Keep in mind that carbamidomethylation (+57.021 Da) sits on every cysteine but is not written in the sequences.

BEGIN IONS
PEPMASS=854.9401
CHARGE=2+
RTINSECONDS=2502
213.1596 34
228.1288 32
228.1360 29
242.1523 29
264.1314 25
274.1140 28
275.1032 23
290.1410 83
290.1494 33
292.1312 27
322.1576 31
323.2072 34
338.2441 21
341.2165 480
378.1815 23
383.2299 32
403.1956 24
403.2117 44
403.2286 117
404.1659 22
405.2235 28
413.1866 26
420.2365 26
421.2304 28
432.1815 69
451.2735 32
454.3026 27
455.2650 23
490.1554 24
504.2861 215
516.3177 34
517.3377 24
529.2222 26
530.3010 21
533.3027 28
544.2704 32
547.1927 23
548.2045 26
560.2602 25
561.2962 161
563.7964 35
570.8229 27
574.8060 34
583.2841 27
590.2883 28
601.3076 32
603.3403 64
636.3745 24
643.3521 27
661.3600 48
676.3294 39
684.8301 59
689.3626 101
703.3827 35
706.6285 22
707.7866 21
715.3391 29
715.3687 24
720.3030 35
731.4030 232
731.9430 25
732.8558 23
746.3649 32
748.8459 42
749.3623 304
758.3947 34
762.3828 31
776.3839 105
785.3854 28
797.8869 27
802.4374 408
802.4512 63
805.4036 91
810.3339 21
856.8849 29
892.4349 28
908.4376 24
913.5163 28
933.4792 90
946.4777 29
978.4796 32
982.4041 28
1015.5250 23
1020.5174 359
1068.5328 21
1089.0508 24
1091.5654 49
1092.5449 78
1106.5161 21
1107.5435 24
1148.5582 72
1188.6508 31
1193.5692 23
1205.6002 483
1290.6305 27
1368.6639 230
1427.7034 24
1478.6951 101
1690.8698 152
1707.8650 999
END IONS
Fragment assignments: 290.15 y2, 403.23 y3, 516.32 y4, 603.34 y5, 731.40 y6, 802.44 y7, 933.48 y8, 1020.52 y9, 1091.57 y10, 1148.56 y11, 1205.60 y12, 1368.66 y13, 684.83 y13 2+, 805.40 y15 2+, 213.16 b2, 341.22 b3, 504.29 b4, 561.30 b5, 689.36 b7, 776.38 b8, 978.48 b10, 1106.52 b11, 1193.57 b12, 676.33 y13-NH3 2+, 1478.70 y14-H2O, 323.21 b3-H2O, 544.27 b5-NH3, 601.31 b6-NH3, 758.39 b8-H2O, 292.13 int. QY
Top candidate: VLQYGGASMAQSILDR
Reliability: almost certain
Mods: none
Molecular formula: C73H121N21O24S
Calculated monoisotopic mass: 1707.8614 Da
Intensity explained: 52%
Protein's organism: Caulobacter vibrioides
Order not fixed by the main ion series: D15-R16

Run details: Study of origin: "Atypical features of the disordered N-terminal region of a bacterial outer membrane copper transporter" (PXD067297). The biological source of the sample is Caulobacter vibrioides NA1000. Recorded for this sample: strain: NA1000; medium: PYE. Digestion of the proteins employed trypsin. The mass spectrometer was timsTOF Pro.